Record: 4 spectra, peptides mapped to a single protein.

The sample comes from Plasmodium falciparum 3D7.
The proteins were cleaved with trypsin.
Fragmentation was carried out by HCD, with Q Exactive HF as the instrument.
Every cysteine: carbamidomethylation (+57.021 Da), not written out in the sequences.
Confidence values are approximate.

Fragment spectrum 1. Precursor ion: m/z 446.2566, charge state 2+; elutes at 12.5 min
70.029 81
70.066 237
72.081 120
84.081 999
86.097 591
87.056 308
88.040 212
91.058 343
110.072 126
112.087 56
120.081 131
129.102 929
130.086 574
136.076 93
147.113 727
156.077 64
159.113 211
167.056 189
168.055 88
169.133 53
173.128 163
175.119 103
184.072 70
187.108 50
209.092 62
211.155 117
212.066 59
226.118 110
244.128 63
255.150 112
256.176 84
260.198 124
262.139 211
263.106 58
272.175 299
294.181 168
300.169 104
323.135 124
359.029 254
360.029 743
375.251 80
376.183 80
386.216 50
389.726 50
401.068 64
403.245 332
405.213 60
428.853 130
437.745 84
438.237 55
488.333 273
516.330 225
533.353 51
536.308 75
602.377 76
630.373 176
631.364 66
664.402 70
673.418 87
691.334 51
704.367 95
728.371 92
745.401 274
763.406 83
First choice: RVFINDK (prob. 99%)
Assigned peaks:
70.029 81 ?
70.066 237 ?
72.081 120 immonium V
84.081 999 immonium K-NH3
86.097 591 immonium L/I
87.056 308 immonium N
88.040 212 immonium D
91.058 343 ?
110.072 126 ?
112.087 56 immonium R-NH3
120.081 131 immonium F
129.102 929 y1-H2O
130.086 574 y1-NH3
136.076 93 ?
147.113 727 y1
156.077 64 ?
159.113 211 ?
167.056 189 ?
168.055 88 ?
169.133 53 ?
173.128 163 ?
175.119 103 ?
184.072 70 ?
187.108 50 ?
209.092 62 ?
211.155 117 ?
212.066 59 ?
226.118 110 ?
244.128 63 y2-H2O
255.150 112 ?
256.176 84 b2
260.198 124 ?
262.139 211 y2
263.106 58 ?
272.175 299 ?
294.181 168 ?
300.169 104 ?
323.135 124 ?
359.029 254 ?
360.029 743 ?
375.251 80 a3
376.183 80 y3
386.216 50 b3-NH3
389.726 50 ?
401.068 64 ?
403.245 332 b3
405.213 60 ?
428.853 130 ?
437.745 84 parent-NH3++
438.237 55 ?
488.333 273 a4
516.330 225 b4
533.353 51 ?
536.308 75 ?
602.377 76 a5
630.373 176 b5
631.364 66 ?
664.402 70 ?
673.418 87 ?
691.334 51 ?
704.367 95 ?
728.371 92 b6-NH3
745.401 274 b6
763.406 83 ?

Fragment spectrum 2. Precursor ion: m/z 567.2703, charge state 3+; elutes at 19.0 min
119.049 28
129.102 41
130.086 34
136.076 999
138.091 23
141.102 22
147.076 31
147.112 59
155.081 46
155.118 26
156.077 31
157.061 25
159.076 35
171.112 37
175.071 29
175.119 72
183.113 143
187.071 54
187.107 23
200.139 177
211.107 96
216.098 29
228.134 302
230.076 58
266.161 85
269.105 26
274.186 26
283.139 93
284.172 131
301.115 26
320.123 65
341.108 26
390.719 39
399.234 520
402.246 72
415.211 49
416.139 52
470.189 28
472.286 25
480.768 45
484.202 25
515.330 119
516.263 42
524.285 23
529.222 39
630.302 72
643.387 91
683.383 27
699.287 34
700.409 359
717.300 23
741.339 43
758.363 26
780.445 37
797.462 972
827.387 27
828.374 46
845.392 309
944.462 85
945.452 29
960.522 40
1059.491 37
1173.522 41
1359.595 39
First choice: INLGENDVSQNTMHK (prob. 90%)
Assigned peaks:
119.049 28 ?
129.102 41 y1-H2O
130.086 34 y1-NH3
136.076 999 ?
138.091 23 ?
141.102 22 ?
147.076 31 ?
147.112 59 y1
155.081 46 ?
155.118 26 ?
156.077 31 ?
157.061 25 ?
159.076 35 ?
171.112 37 ?
175.071 29 ?
175.119 72 ?
183.113 143 ?
187.071 54 ?
187.107 23 ?
200.139 177 a2
211.107 96 b2-NH3
216.098 29 ?
228.134 302 b2
230.076 58 ?
266.161 85 y2-H2O
269.105 26 ?
274.186 26 ?
283.139 93 ?
284.172 131 y2
301.115 26 int(GEN)
320.123 65 ?
341.108 26 ?
390.719 39 ?
399.234 520 ?
402.246 72 ?
415.211 49 y3
416.139 52 int(GEND)
470.189 28 ?
472.286 25 ?
480.768 45 ?
484.202 25 ?
515.330 119 ?
516.263 42 y4
524.285 23 ?
529.222 39 ?
630.302 72 y5
643.387 91 ?
683.383 27 ?
699.287 34 ?
700.409 359 ?
717.300 23 ?
741.339 43 y6-NH3
758.363 26 y6
780.445 37 ?
797.462 972 ?
827.387 27 y7-H2O
828.374 46 y7-NH3
845.392 309 y7
944.462 85 y8
945.452 29 ?
960.522 40 ?
1059.491 37 y9
1173.522 41 y10
1359.595 39 y12

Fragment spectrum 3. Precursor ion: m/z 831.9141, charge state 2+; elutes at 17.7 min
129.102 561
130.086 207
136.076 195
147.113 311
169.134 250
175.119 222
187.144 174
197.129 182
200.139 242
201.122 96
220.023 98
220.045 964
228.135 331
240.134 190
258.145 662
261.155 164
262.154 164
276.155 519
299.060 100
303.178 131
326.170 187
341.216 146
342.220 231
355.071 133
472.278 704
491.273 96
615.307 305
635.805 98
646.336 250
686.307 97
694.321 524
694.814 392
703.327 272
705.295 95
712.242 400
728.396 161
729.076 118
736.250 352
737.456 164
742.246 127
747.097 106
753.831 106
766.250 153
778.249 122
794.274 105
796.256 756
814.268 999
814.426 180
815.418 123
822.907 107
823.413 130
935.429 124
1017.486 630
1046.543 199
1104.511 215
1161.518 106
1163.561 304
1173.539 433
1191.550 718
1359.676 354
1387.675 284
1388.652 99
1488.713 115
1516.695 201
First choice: TIREDISSDSSPVEK (prob. 99%)
Assigned peaks:
129.102 561 y1-H2O
130.086 207 y1-NH3
136.076 195 ?
147.113 311 y1
169.134 250 ?
175.119 222 ?
187.144 174 a2
197.129 182 b2-H2O
200.139 242 ?
201.122 96 ?
220.023 98 ?
220.045 964 ?
228.135 331 ?
240.134 190 ?
258.145 662 y2-H2O
261.155 164 ?
262.154 164 ?
276.155 519 y2
299.060 100 ?
303.178 131 ?
326.170 187 int(PVE)
341.216 146 ?
342.220 231 ?
355.071 133 ?
472.278 704 y4
491.273 96 ?
615.307 305 b5
635.805 98 b12-H2O++
646.336 250 y6
686.307 97 ?
694.321 524 ?
694.814 392 ?
703.327 272 ?
705.295 95 ?
712.242 400 ?
728.396 161 b6
729.076 118 ?
736.250 352 ?
737.456 164 ?
742.246 127 ?
747.097 106 ?
753.831 106 ?
766.250 153 ?
778.249 122 ?
794.274 105 ?
796.256 756 ?
814.268 999 ?
814.426 180 ?
815.418 123 b7
822.907 107 parent-H2O++
823.413 130 parent-NH3++
935.429 124 y9
1017.486 630 b9
1046.543 199 ?
1104.511 215 b10
1161.518 106 ?
1163.561 304 y11
1173.539 433 b11-H2O
1191.550 718 b11
1359.676 354 a13
1387.675 284 b13
1388.652 99 ?
1488.713 115 a14
1516.695 201 b14

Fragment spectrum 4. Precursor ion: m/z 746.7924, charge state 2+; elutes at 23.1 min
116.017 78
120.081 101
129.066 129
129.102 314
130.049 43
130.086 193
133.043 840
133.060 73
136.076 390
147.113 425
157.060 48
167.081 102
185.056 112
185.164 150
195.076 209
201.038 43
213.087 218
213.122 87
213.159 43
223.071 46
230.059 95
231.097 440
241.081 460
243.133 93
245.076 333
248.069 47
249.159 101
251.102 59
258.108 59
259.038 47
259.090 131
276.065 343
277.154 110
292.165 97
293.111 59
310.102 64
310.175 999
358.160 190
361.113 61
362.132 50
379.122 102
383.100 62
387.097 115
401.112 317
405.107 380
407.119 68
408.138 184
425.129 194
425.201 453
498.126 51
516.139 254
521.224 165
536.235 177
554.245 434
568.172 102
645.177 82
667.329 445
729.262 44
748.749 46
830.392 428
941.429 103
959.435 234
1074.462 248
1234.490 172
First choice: EECDEYLEDYK (prob. 99%)
Assigned peaks:
116.017 78 ?
120.081 101 ?
129.066 129 ?
129.102 314 y1-H2O
130.049 43 ?
130.086 193 y1-NH3
133.043 840 immonium C(cam)
133.060 73 ?
136.076 390 immonium Y
147.113 425 y1
157.060 48 ?
167.081 102 ?
185.056 112 ?
185.164 150 ?
195.076 209 ?
201.038 43 ?
213.087 218 ?
213.122 87 ?
213.159 43 ?
223.071 46 ?
230.059 95 ?
231.097 440 a2
241.081 460 b2-H2O
243.133 93 int(LE)
245.076 333 int(DE)
248.069 47 int(CD-CO)
249.159 101 int(YL-CO)
251.102 59 ?
258.108 59 ?
259.038 47 ?
259.090 131 b2
276.065 343 int(CD)
277.154 110 int(YL)
292.165 97 y2-H2O
293.111 59 int(EY)
310.102 64 ?
310.175 999 y2
358.160 190 int(LED)
361.113 61 ?
362.132 50 ?
379.122 102 ?
383.100 62 ?
387.097 115 int(ECD-H2O)
401.112 317 b3-H2O
405.107 380 int(ECD)
407.119 68 ?
408.138 184 int(DEY)
425.129 194 ?
425.201 453 y3
498.126 51 ?
516.139 254 b4-H2O
521.224 165 int(DEYL)
536.235 177 y4-H2O
554.245 434 y4
568.172 102 int(CDEY)
645.177 82 b5-H2O
667.329 445 y5
729.262 44 ?
748.749 46 ?
830.392 428 y6
941.429 103 y7-H2O
959.435 234 y7
1074.462 248 y8
1234.490 172 y9

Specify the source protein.
Heat shock protein 90, putative (PF3D7_1443900, Q8IL32).

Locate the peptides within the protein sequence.
TIREDISSDSSPVEK (87-101), EECDEYLEDYK (316-326), RVFINDK (461-467), INLGENDVSQNTMHK (887-901).

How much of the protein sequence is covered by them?
The peptides include 48 of the 927 residues of the protein (5%).